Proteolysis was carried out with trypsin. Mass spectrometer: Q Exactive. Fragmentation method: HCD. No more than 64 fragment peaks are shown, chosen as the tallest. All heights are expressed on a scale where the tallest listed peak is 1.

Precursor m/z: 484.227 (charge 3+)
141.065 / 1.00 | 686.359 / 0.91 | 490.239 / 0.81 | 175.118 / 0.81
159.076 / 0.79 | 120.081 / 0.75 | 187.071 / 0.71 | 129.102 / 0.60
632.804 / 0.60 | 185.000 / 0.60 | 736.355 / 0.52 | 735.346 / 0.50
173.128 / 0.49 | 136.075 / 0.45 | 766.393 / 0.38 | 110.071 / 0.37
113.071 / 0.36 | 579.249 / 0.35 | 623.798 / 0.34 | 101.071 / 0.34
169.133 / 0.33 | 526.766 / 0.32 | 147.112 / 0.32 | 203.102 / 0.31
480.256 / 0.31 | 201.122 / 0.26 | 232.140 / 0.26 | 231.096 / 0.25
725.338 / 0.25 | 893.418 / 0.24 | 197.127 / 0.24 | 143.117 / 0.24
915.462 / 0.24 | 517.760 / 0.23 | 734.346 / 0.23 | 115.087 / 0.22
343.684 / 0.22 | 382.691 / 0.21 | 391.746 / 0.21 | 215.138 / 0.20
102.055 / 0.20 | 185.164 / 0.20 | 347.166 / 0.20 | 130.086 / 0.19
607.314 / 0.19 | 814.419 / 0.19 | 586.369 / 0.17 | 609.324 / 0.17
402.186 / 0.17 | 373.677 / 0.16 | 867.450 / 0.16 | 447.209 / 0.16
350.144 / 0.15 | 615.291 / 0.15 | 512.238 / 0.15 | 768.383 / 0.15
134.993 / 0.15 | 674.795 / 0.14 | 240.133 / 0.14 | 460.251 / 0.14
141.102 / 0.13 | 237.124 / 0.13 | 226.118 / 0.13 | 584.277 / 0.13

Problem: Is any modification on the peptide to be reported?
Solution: No, none to report.

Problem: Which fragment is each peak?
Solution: y(1) at 175.118, y(3) at 490.239, y(5) at 686.359, y(5)++ at 343.684, y(6) at 814.419, y(7) at 915.462, y(8)++ at 526.766, y(9)++ at 584.277, y(10)++ at 632.804, b(2) at 187.071, y(8)-H2O++ at 517.760, y(10)-H2O++ at 623.798, a(2) at 159.076, internal PDH at 350.144, internal PDHTQ at 579.249, immonium Q at 101.071, immonium E at 102.055, immonium H at 110.071

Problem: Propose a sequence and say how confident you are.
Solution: ADPDHTQPVWER
Conf.: 0.99
Alternatives: nothing close

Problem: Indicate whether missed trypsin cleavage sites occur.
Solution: No missed sites.

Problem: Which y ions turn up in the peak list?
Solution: y1, y3, y5, y6, y7, y8, y9 and y10.